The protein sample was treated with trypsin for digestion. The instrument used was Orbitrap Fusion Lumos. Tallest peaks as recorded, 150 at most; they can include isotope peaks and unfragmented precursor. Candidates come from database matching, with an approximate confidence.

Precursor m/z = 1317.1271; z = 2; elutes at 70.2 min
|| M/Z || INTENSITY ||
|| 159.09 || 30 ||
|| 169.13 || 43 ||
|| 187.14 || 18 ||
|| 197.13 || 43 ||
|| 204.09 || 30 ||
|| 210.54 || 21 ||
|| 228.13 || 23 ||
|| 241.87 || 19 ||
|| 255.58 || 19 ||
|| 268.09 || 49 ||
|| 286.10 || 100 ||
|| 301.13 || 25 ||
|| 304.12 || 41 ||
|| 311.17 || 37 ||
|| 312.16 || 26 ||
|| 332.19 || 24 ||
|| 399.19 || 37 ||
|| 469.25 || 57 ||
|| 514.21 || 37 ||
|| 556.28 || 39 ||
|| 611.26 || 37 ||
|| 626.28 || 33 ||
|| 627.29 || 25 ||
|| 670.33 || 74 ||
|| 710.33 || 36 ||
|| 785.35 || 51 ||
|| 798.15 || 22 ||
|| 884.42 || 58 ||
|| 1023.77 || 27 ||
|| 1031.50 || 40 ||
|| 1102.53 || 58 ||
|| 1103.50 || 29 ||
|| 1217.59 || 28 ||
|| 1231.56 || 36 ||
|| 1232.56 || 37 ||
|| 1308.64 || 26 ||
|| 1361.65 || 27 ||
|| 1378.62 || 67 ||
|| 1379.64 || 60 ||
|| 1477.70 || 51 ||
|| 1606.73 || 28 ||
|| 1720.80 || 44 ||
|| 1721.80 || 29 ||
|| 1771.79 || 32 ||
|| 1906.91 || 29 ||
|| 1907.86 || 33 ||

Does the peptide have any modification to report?
No, none.

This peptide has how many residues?
Peptide length = 23 residues.

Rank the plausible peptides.
DSTVNPIWNEVFEAFVDNSHGQK
Confidence: 0.90

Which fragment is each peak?
332.19 y(3), 469.25 y(4), 556.28 y(5), 670.33 y(6), 785.35 y(7), 884.42 y(8), 1031.50 y(9), 1102.53 y(10), 1231.56 y(11), 1378.62 y(12), 1477.70 y(13), 1606.73 y(14), 1720.80 y(15), 1906.91 y(16), 304.12 b(3), 286.10 b(3)-H2O, 710.33 b(7)-NH3, 301.13 int WN, 311.17 int VNP, 159.09 imm W, 1232.56 y(11) iso1, 1721.80 y(15) iso1

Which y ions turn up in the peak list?
y3, y4, y5, y6, y7, y8, y9, y10, y11, y12, y13, y14, y15 and y16.